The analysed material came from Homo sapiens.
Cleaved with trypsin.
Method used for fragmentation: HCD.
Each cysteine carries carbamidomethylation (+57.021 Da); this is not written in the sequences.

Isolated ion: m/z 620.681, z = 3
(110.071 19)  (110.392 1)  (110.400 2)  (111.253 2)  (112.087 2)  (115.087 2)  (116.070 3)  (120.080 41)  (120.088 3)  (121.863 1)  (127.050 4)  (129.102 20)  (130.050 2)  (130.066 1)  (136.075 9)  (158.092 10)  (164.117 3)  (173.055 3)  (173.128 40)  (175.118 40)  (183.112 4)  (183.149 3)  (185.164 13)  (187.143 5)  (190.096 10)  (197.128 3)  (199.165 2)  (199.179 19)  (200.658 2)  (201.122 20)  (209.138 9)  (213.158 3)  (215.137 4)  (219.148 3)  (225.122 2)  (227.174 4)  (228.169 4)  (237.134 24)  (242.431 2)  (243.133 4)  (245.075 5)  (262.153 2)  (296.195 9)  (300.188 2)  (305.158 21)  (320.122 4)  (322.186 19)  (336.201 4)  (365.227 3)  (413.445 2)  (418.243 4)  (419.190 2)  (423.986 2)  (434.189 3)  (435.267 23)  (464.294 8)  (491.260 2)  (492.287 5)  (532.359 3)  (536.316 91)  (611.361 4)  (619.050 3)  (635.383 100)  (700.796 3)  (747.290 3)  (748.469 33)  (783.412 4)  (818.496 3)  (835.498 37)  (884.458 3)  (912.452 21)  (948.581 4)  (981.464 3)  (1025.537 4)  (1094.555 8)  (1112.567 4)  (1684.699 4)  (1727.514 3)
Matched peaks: H immonium 110.071; R-NH3 immonium 112.087; F immonium 120.080; y1-NH3 158.092; int(GD) 173.055; int(LS-CO) 173.128; y1 175.118; int(LS-H2O) 183.112; int(LV-CO) 185.164; int(TL-CO) 187.143; int(TL-H2O) 197.128; int(LS) 201.122; int(VH-CO) 209.138; int(LV) 213.158; int(TL) 215.137; int(EL-H2O) 225.122; b2 228.169; int(VH) 237.134; int(EL) 243.133; int(DE) 245.075; int(SLV) 300.188; y2-NH3 305.158; int(FGD) 320.122; y2 322.186; int(VHV) 336.201; b3 365.227; y3-NH3 418.243; int(VFGD) 419.190; y3 435.267; b4 464.294; y4 536.316; b5 611.361; y5 635.383; y6 748.469; b7 783.412; y7 835.498; a8 884.458; b8 912.452; y8 948.581; b9 1025.537; b10-H2O 1094.555; b10 1112.567
Possible sequences: {"KVHVFGDELSLVTLFR": "99%"}
Elemental formula: C87H138N22O23 | Theoretical neutral mass: 1859.0305 Da | Matched intensity: 82% | Bonds covered: 13 of 15 | Neutral mass: 1859.021 Da | Residues whose order the peaks leave open: K1-V2, G6-D7